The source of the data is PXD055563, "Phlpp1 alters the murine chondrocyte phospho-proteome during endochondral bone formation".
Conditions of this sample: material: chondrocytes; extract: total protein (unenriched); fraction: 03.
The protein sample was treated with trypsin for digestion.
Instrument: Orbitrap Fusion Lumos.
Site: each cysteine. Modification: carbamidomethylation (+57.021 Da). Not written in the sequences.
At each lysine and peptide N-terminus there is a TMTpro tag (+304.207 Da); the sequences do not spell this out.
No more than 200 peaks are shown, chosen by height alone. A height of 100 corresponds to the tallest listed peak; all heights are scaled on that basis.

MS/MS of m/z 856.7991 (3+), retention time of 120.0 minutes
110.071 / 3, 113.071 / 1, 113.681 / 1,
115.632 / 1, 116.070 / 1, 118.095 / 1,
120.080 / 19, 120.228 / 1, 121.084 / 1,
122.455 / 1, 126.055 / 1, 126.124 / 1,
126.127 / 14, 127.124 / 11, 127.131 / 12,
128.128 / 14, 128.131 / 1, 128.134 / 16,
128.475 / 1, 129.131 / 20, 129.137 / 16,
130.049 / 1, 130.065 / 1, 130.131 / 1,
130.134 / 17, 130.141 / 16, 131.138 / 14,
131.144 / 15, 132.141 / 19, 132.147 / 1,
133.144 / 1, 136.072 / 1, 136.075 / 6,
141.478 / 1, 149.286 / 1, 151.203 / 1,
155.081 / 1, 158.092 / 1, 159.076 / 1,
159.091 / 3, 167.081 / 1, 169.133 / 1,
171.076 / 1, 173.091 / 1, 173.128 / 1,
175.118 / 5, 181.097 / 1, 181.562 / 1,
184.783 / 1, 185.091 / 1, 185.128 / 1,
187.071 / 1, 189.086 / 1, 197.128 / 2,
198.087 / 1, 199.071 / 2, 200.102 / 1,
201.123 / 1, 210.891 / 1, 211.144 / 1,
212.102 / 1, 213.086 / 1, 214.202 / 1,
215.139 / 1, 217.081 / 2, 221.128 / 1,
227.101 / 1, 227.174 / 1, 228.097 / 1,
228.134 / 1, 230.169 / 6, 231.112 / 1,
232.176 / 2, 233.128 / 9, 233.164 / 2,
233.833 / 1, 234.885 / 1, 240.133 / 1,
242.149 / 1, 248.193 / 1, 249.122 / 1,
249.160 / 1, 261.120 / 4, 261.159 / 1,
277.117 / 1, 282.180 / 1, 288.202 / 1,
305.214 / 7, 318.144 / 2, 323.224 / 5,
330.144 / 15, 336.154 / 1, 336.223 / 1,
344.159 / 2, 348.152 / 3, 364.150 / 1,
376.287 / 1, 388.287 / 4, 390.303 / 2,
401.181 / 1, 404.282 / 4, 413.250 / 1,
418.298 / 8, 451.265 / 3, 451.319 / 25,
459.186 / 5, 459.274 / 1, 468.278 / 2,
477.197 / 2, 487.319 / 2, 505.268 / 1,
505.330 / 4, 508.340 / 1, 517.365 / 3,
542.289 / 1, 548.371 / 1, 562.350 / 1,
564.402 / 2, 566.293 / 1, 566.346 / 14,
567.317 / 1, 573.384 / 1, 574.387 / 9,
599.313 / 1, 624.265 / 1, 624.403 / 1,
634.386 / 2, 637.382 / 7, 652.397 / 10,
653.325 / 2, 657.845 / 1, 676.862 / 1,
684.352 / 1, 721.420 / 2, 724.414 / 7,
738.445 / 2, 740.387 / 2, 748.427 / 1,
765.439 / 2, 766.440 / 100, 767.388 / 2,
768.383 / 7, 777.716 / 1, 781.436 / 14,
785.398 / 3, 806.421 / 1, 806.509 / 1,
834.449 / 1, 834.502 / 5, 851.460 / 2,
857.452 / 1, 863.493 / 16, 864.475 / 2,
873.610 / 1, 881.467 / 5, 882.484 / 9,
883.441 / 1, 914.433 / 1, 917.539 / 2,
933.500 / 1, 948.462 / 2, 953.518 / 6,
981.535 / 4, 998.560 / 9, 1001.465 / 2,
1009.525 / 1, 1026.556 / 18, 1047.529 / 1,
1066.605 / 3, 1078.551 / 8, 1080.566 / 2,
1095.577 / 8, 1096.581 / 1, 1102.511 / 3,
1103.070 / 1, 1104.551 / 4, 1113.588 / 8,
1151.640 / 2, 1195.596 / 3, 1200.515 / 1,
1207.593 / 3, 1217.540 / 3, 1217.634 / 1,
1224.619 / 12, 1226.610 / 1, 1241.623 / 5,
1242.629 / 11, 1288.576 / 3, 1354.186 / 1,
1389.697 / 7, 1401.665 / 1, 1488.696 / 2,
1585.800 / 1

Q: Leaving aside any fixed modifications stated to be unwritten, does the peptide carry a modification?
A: No, none.

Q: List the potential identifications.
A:
* LSFNPYSEFILATGSADK, probability 0.99

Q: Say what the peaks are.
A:
mz,ion
120.08,immonium F
121.08,immonium F M+1
126.12,tag reporter
126.13,tag reporter
127.12,tag reporter
127.13,tag reporter
128.13,tag reporter
128.13,tag reporter
128.13,tag reporter
129.13,tag reporter
129.14,tag reporter
130.13,tag reporter
130.13,tag reporter
130.14,tag reporter
131.14,tag reporter
131.14,tag reporter
132.14,tag reporter
132.15,tag reporter
133.14,tag reporter
136.08,immonium Y
155.08,internal AT-H2O
159.08,internal TG
173.09,internal AT
185.13,internal LA
187.07,internal AD
189.09,internal SE-CO
199.07,internal SE-H2O
212.10,internal NP
217.08,internal SE
227.17,internal IL
233.16,internal FI-CO
249.12,internal EF-CO
261.16,internal FI
277.12,internal EF
305.21,cleaved tag
330.14,internal PYS-H2O
348.15,internal PYS
364.15,internal SEF
390.30,a1
418.30,b1
451.32,y1
477.20,internal PYSE
487.32,b2-H2O
505.33,b2
566.35,y2
624.27,internal PYSEF
624.40,a3
634.39,b3-H2O
637.38,y3
652.40,b3
724.41,y4
738.45,a4
748.43,b4-H2O
766.44,b4
781.44,y5
863.49,b5
864.48,y6-H2O
882.48,y6
953.52,y7
998.56,a6
1009.53,b6-NH3
1026.56,b6
1066.61,y8
1095.58,b7-H2O
1096.58,b7-H2O M+1
1113.59,b7
1224.62,b8-H2O
1242.63,b8
1389.70,b9